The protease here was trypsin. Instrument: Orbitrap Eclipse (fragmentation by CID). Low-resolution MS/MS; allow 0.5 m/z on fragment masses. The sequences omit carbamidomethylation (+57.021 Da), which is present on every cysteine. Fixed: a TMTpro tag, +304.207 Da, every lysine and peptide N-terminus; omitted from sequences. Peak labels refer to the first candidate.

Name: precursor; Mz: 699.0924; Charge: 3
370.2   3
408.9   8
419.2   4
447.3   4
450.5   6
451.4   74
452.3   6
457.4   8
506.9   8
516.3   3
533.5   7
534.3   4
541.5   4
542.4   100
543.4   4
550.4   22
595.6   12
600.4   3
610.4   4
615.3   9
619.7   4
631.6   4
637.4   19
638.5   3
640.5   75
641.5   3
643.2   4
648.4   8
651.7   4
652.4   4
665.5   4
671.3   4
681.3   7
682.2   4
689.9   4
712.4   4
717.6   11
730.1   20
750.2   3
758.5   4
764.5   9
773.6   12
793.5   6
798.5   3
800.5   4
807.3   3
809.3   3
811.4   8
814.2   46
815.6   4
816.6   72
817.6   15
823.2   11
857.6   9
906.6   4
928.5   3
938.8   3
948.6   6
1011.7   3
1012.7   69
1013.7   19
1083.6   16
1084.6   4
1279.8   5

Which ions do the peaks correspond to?
451.4 y1 | 550.4 y2 | 637.4 y3 | 800.5 y4 | 857.6 y5 | 1083.6 y7 | 542.4 y7^2+ | 1279.8 y9 | 640.5 y9^2+ | 689.9 y10^2+ | 717.6 b4 | 816.6 b5 | 408.9 b5^2+ | 457.4 b6^2+ | 1012.7 b7 | 506.9 b7^2+ | 648.4 b10^2+ | 730.1 b11^2+ | 773.6 b12^2+ | 823.2 b13^2+ | 600.4 b3-H2O | 798.5 b5-H2O | 764.5 b12-H2O^2+ | 814.2 b13-H2O^2+ | 452.3 y1 13C | 638.5 y3 13C | 817.6 b5 13C | 1013.7 b7 13C | 1084.6 y7 13C

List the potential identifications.
LLSVVPVPEGYSVK [almost certain]

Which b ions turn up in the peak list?
b4, b5, b6, b7, b10, b11, b12 and b13.

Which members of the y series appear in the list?
y1, y2, y3, y4, y5, y7, y9 and y10.

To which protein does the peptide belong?
Adipose-secreted signaling protein (ADISSP, Q9GZN8), residues 92 to 105.

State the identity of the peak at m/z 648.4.
Identity of m/z 648.4: b10^2+ - the first 10 residues (LLSVVPVPEG), charge 2+.